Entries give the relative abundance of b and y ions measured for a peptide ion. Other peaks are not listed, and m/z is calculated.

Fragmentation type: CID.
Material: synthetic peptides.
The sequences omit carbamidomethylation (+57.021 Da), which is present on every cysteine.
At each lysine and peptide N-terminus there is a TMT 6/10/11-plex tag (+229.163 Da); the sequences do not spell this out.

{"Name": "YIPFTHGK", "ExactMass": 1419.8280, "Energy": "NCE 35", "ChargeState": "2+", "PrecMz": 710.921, "moz": [336.206, 376.276, 393.234, 433.297, 458.266, 506.318, 514.808, 570.356, 603.370, 671.404, 750.439, 818.472, 851.486, 915.525, 988.545, 1028.609, 1045.567], "RelativeIntensity": [20, 50, 509, 160, 40, 659, 50, 130, 20, 90, 40, 40, 60, 999, 50, 110, 20], "label": ["y4^2", "y1", "b1", "y2", "y6^2", "b2", "y7^2", "y3", "b3", "y4", "b4", "y5", "b5", "y6", "b6", "y7", "b7"]}

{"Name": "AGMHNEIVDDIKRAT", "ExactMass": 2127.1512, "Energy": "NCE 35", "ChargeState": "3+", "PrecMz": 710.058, "moz": [301.207, 313.668, 352.734, 358.229, 370.689, 409.276, 435.210, 466.790, 489.269, 491.753, 524.303, 541.287, 573.838, 598.800, 626.328, 630.380, 656.314, 694.901, 740.371, 751.922, 817.546, 820.452, 869.414, 885.972, 891.485, 914.483, 932.573, 969.535, 982.498, 1047.600, 1081.566, 1146.668, 1196.593, 1259.752, 1311.620], "RelativeIntensity": [67, 67, 17, 83, 200, 749, 583, 999, 166, 183, 33, 50, 67, 150, 183, 366, 133, 266, 50, 100, 83, 233, 200, 50, 67, 300, 117, 17, 50, 83, 33, 50, 383, 50, 216], "label": ["b1", "b4^2", "y4^2", "b2", "b5^2", "y5^2", "b6^2", "y6^2", "b3", "b7^2", "y7^2", "b8^2", "y8^2", "b9^2", "b4", "y9^2", "b10^2", "y10^2", "b5", "y11^2", "y5", "y12^2", "b6", "y13^2", "b12^2", "y14^2", "y6", "b13^2", "b7", "y7", "b8", "y8", "b9", "y9", "b10"]}

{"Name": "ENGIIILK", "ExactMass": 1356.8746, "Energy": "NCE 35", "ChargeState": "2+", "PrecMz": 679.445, "moz": [358.268, 359.213, 376.276, 473.256, 489.360, 500.342, 530.277, 602.444, 643.361, 715.528, 756.445, 828.612, 869.529, 885.633, 982.613, 999.676], "RelativeIntensity": [30, 310, 799, 270, 769, 10, 490, 839, 999, 979, 929, 140, 729, 300, 509, 450], "label": ["y4^2", "b1", "y1", "b2", "y2", "y7^2", "b3", "y3", "b4", "y4", "b5", "y5", "b6", "y6", "b7", "y7"]}

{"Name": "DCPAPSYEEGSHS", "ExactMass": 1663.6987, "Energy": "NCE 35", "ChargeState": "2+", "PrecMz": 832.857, "moz": [243.109, 330.141, 345.197, 387.162, 505.228, 516.205, 602.281, 645.247, 660.762, 673.318, 770.370, 780.335, 808.311, 857.402, 895.343, 992.396, 1020.466, 1063.433, 1149.508, 1160.485, 1278.551, 1320.516, 1335.572, 1422.604], "RelativeIntensity": [60, 30, 190, 100, 200, 120, 60, 260, 10, 999, 40, 639, 180, 170, 20, 480, 260, 20, 519, 180, 440, 120, 240, 689], "label": ["y2", "y3", "b1", "y4", "b2", "y5", "b3", "y6", "y12^2", "b4", "b5", "b12^2", "y7", "b6", "y8", "y9", "b7", "y10", "b8", "y11", "b9", "y12", "b10", "b11"]}

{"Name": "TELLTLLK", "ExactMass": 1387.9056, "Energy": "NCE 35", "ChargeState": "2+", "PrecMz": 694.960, "moz": [331.218, 376.276, 460.260, 489.360, 529.855, 573.345, 602.444, 686.429, 703.492, 787.476, 816.576, 900.560, 929.660, 1013.644, 1058.702], "RelativeIntensity": [200, 810, 788, 966, 22, 655, 389, 999, 599, 300, 400, 244, 244, 155, 78], "label": ["b1", "y1", "b2", "y2", "y7^2", "b3", "y3", "b4", "y4", "b5", "y5", "b6", "y6", "b7", "y7"]}

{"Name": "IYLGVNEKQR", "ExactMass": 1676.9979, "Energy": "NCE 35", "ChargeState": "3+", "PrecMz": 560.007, "moz": [175.119, 330.721, 343.254, 395.243, 452.264, 501.798, 506.318, 530.309, 586.851, 619.402, 660.435, 668.383, 676.423, 688.421, 752.450, 775.492, 789.478, 889.534, 903.521, 1018.577, 1059.611], "RelativeIntensity": [77, 230, 179, 51, 51, 77, 230, 179, 179, 179, 102, 999, 538, 461, 717, 256, 26, 77, 102, 128, 51], "label": ["y1", "y3^2", "b1", "y4^2", "y5^2", "y6^2", "b2", "y7^2", "y8^2", "b3", "y3", "y9^2", "b4", "b8^2", "b9^2", "b5", "y4", "b6", "y5", "b7", "y7"]}

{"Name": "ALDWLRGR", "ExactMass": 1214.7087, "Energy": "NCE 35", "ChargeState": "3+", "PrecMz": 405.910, "moz": [232.140, 301.207, 344.206, 388.242, 414.291, 492.795, 521.306, 529.318, 715.398], "RelativeIntensity": [10, 10, 999, 20, 10, 10, 10, 410, 20], "label": ["y2", "b1", "y5^2", "y3", "b2", "b6^2", "b7^2", "b3", "b4"]}

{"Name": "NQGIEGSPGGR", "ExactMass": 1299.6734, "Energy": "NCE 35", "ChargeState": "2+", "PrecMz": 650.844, "moz": [232.140, 289.162, 344.213, 386.215, 472.272, 473.247, 529.293, 530.268, 659.311, 771.420, 772.395, 828.441, 829.416, 915.473, 957.475, 1069.548, 1126.569], "RelativeIntensity": [10, 10, 240, 320, 250, 130, 230, 999, 130, 909, 280, 140, 400, 809, 150, 60, 140], "label": ["y2", "y3", "b1", "y4", "b2", "y5", "b3", "y6", "y7", "b5", "y8", "b6", "y9", "b7", "y10", "b9", "b10"]}

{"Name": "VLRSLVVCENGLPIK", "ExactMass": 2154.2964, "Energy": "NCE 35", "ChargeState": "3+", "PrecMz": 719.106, "moz": [293.710, 329.239, 343.232, 376.276, 442.323, 449.308, 489.360, 498.842, 578.857, 580.321, 586.413, 598.424, 629.855, 643.379, 679.389, 685.456, 699.497, 700.400, 728.911, 735.931, 756.518, 785.453, 798.540, 833.979, 857.498, 870.561, 890.521, 897.608, 914.040, 996.677, 999.604, 1156.707, 1159.634, 1456.814, 1569.898], "RelativeIntensity": [65, 13, 39, 169, 26, 13, 65, 39, 52, 26, 908, 13, 26, 130, 39, 39, 52, 246, 363, 26, 52, 999, 13, 26, 13, 39, 52, 39, 26, 65, 389, 13, 13, 13, 39], "label": ["y3^2", "b1", "b4^2", "y1", "b2", "b6^2", "y2", "b7^2", "b8^2", "y8^2", "y3", "b3", "y9^2", "b9^2", "y10^2", "b4", "y4", "b10^2", "b11^2", "y11^2", "y5", "b12^2", "b5", "b13^2", "y13^2", "y6", "b14^2", "b6", "y14^2", "b7", "y7", "b8", "y8", "b11", "b12"]}

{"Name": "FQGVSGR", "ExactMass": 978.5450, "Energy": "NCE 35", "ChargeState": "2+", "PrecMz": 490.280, "moz": [175.119, 232.140, 302.164, 319.172, 377.239, 418.241, 475.262, 505.297, 562.319, 603.321, 661.387, 748.419, 805.441], "RelativeIntensity": [230, 50, 270, 90, 400, 80, 679, 300, 500, 609, 999, 450, 430], "label": ["y1", "y2", "y6^2", "y3", "b1", "y4", "y5", "b2", "b3", "y6", "b4", "b5", "b6"]}

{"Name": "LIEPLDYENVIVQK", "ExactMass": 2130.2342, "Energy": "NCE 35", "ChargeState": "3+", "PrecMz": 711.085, "moz": [302.205, 343.254, 358.747, 376.276, 408.281, 456.338, 465.303, 504.334, 529.824, 585.381, 603.403, 611.356, 668.869, 682.434, 716.487, 773.938, 795.518, 815.555, 895.001, 910.545, 929.598, 1073.608, 1202.651, 1316.694, 1415.762, 1528.846], "RelativeIntensity": [20, 60, 60, 509, 40, 70, 30, 929, 20, 300, 789, 30, 40, 150, 460, 20, 140, 999, 30, 290, 40, 130, 60, 90, 70, 10], "label": ["y3^2", "b1", "y4^2", "y1", "y5^2", "b2", "y6^2", "y2", "y7^2", "b3", "y3", "y8^2", "y9^2", "b4", "y4", "y11^2", "b5", "y5", "y13^2", "b6", "y6", "b7", "b8", "b9", "b10", "b11"]}

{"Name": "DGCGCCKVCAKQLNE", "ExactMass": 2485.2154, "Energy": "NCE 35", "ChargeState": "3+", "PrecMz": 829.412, "moz": [345.197, 402.219, 562.249, 619.271, 648.799, 698.333, 774.453, 778.348, 779.301, 813.867, 854.468, 860.504, 931.541, 934.483, 939.332, 962.994, 992.496, 1043.009, 1056.525, 1071.520, 1091.572, 1113.067, 1190.640, 1296.590, 1395.658], "RelativeIntensity": [292, 24, 73, 49, 292, 414, 122, 244, 195, 171, 73, 122, 146, 73, 49, 195, 195, 98, 146, 999, 609, 49, 98, 24, 49], "label": ["b1", "b2", "b3", "b4", "b7^2", "b8^2", "y9^2", "b9^2", "b5", "b10^2", "y10^2", "y5", "y6", "y11^2", "b6", "y12^2", "b11^2", "y13^2", "b12^2", "y14^2", "y7", "b13^2", "y8", "b7", "b8"]}

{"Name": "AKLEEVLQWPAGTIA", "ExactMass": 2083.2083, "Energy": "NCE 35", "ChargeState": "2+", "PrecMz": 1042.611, "moz": [529.298, 621.397, 658.465, 685.426, 715.377, 771.549, 778.466, 826.992, 843.436, 862.511, 891.022, 892.511, 900.592, 941.546, 956.520, 998.088, 1029.635, 1128.703, 1241.787, 1369.846, 1555.925], "RelativeIntensity": [380, 140, 30, 779, 300, 40, 999, 180, 30, 350, 230, 20, 80, 589, 50, 300, 70, 240, 350, 769, 849], "label": ["y6", "b7^2", "b2", "b8^2", "y7", "b3", "b9^2", "b10^2", "y8", "b11^2", "b12^2", "y14^2", "b4", "b13^2", "y9", "b14^2", "b5", "b6", "b7", "b8", "b9"]}